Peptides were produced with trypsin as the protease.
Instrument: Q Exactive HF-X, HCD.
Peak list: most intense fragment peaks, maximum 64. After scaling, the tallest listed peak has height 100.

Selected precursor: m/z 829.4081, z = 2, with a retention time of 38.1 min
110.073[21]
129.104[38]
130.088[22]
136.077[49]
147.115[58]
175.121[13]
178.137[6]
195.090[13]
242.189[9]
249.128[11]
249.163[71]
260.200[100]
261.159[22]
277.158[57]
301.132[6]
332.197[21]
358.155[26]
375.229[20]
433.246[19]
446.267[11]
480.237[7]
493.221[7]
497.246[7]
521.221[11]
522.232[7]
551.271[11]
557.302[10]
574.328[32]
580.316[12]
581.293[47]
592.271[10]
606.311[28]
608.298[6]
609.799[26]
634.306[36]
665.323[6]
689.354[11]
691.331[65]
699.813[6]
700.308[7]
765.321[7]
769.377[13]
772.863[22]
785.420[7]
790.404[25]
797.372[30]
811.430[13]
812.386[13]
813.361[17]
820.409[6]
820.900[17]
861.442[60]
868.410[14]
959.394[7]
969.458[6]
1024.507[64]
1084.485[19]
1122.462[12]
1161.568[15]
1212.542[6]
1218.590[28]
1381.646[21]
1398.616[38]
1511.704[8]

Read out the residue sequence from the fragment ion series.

A precursor at m/z 829.4081 with charge 2+ means a neutral mass of 1656.802 Da.

y ladder from the C-terminus, baseline water + proton = 19.018:
y1 147.115: +128.097 = K
y2 260.200: +113.085 = L/I
y3 375.229: +115.029 = D
y4 446.267: +71.038 = A
y5 574.328: +128.061 = Q
y6 689.354: +115.026 = D
y7 790.404: +101.050 = T
y8 861.442: +71.038 = A
y9 1024.507: +163.065 = Y
y10 1161.568: +137.061 = H
y11 1218.590: +57.022 = G
y12 1381.646: +163.056 = Y
Step from the last y ion to MH+: 276.16 = a gap that fits L/I + Y (order open)

b ions: N-terminus first, starting mass one proton (1.007):
b2 277.158: +276.151 = a gap that fits L/I + Y (order open)
b4 497.246: +220.088 = a gap that fits G + Y (order open)
b5 634.306: +137.060 = H
b6 797.372: +163.066 = Y
b7 868.410: +71.038 = A
b8 969.458: +101.048 = T
b9 1084.485: +115.027 = D
b10 1212.542: +128.057 = Q
b? 1398.616: +186.074 = a gap that fits W, or A + D, or E + G (order open)
b? 1511.704: +113.088 = L/I
(MH+ - H2O) less the final b ion: 128.09 = K

Combined: [gap 276.151]YGHYATDQADLK. These steps give only the mass of each gap. Each L may be isoleucine.

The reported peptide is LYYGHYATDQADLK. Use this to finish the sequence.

LY weighs 276.147, for the gap of 276.151.
Total: 1656.778 Da calculated, 1656.802 Da from the precursor.

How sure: 99%
Identified fragments:
147.115: y1
260.200: y2
375.229: y3
446.267: y4
574.328: y5
689.354: y6
790.404: y7
861.442: y8
1024.507: y9
1161.568: y10
581.293: y10(2+)
1218.590: y11
609.799: y11(2+)
1381.646: y12
691.331: y12(2+)
772.863: y13(2+)
277.158: b2
497.246: b4
634.306: b5
797.372: b6
868.410: b7
969.458: b8
1084.485: b9
1212.542: b10
1398.616: b12
699.813: b12(2+)
1511.704: b13
129.104: y1-H2O
130.088: y1-NH3
242.189: y2-H2O
557.302: y5-NH3
249.163: a2
606.311: a5
769.377: a6
820.409: precursor-H2O(2+)
820.900: precursor-NH3(2+)
195.090: int. GH
301.132: int. HY
358.155: int. YGH
521.221: int. YYGH
110.073: immonium H
136.077: immonium Y